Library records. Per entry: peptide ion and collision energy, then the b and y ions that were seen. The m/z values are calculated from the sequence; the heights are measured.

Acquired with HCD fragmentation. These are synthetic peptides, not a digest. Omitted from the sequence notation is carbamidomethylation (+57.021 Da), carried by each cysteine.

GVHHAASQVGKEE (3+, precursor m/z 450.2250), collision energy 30
* 148.060 -> 130 <y1>
* 157.097 -> 70 <b2>
* 251.630 -> 200 <b5++>
* 277.103 -> 90 <y2>
* 281.148 -> 80 <y5++>
* 287.148 -> 529 <b6++>
* 294.156 -> 170 <b3>
* 330.664 -> 230 <b7++>
* 345.177 -> 20 <y6++>
* 394.694 -> 250 <b8++>
* 405.198 -> 180 <y3>
* 431.215 -> 240 <b4>
* 444.228 -> 110 <b9++>
* 462.219 -> 999 <y4>
* 472.738 -> 20 <b10++>
* 502.252 -> 350 <b5>
* 528.259 -> 60 <y10++>
* 536.786 -> 20 <b11++>
* 561.288 -> 639 <y5>
* 573.289 -> 360 <b6>
* 596.789 -> 120 <y11++>
* 601.307 -> 20 <b12++>
* 660.321 -> 170 <b7>
* 689.346 -> 40 <y6>
* 776.378 -> 90 <y7>
* 788.380 -> 200 <b8>
* 847.416 -> 20 <y8>
* 918.453 -> 20 <y9>
* 944.470 -> 20 <b10>

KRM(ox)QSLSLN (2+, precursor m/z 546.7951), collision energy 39
* 133.061 -> 999 <y1>
* 246.145 -> 300 <y2>
* 285.203 -> 60 <b2>
* 380.710 -> 140 <b6++>
* 424.226 -> 200 <b7++>
* 480.768 -> 80 <b8++>
* 560.297 -> 80 <b4>
* 647.329 -> 60 <b5>
* 760.413 -> 220 <b6>
* 847.445 -> 250 <b7>

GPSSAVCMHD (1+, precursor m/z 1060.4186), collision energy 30
* 271.104 -> 929 <y2>
* 400.183 -> 140 <b5>
* 402.144 -> 300 <y3>
* 499.251 -> 140 <b6>
* 562.175 -> 999 <y4>
* 659.282 -> 150 <b7>
* 661.243 -> 350 <y5>
* 732.280 -> 150 <y6>
* 790.322 -> 130 <b8>
* 819.312 -> 120 <y7>
* 906.344 -> 140 <y8>
* 927.381 -> 490 <b9>

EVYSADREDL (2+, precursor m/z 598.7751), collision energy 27
* 132.102 -> 70 <y1>
* 229.118 -> 280 <b2>
* 247.129 -> 50 <y2>
* 392.182 -> 40 <b3>
* 403.188 -> 30 <y7++>
* 475.714 -> 50 <b8++>
* 484.720 -> 220 <y8++>
* 532.273 -> 70 <y4>
* 647.299 -> 290 <y5>
* 718.337 -> 450 <y6>
* 805.369 -> 879 <y7>
* 821.379 -> 10 <b7>
* 950.421 -> 60 <b8>
* 968.432 -> 999 <y8>
* 1065.448 -> 30 <b9>
* 1067.500 -> 20 <y9>

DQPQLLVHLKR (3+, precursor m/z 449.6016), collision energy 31
* 175.119 -> 190 <y1>
* 244.093 -> 410 <b2>
* 277.182 -> 130 <y4++>
* 303.214 -> 100 <y2>
* 326.716 -> 100 <y5++>
* 383.258 -> 90 <y6++>
* 416.298 -> 190 <y3>
* 439.800 -> 250 <y7++>
* 503.830 -> 190 <y8++>
* 552.356 -> 999 <y9++>
* 553.357 -> 529 <y4>
* 652.425 -> 420 <y5>
* 765.509 -> 450 <y6>
* 878.593 -> 679 <y7>
* 1006.652 -> 130 <y8>

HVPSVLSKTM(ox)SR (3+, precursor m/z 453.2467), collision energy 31
* 175.119 -> 40 <y1>
* 237.135 -> 829 <b2>
* 262.151 -> 20 <y2>
* 319.668 -> 40 <y5++>
* 363.184 -> 80 <y6++>
* 409.186 -> 40 <y3>
* 419.726 -> 60 <y7++>
* 421.219 -> 70 <b4>
* 469.260 -> 70 <y8++>
* 510.234 -> 270 <y4>
* 512.776 -> 120 <y9++>
* 520.288 -> 240 <b5>
* 561.303 -> 999 <y10++>
* 610.837 -> 70 <y11++>
* 633.372 -> 50 <b6>
* 638.329 -> 130 <y5>
* 720.404 -> 20 <b7>
* 725.361 -> 350 <y6>
* 838.445 -> 150 <y7>
* 937.514 -> 30 <y8>
* 1024.546 -> 50 <y9>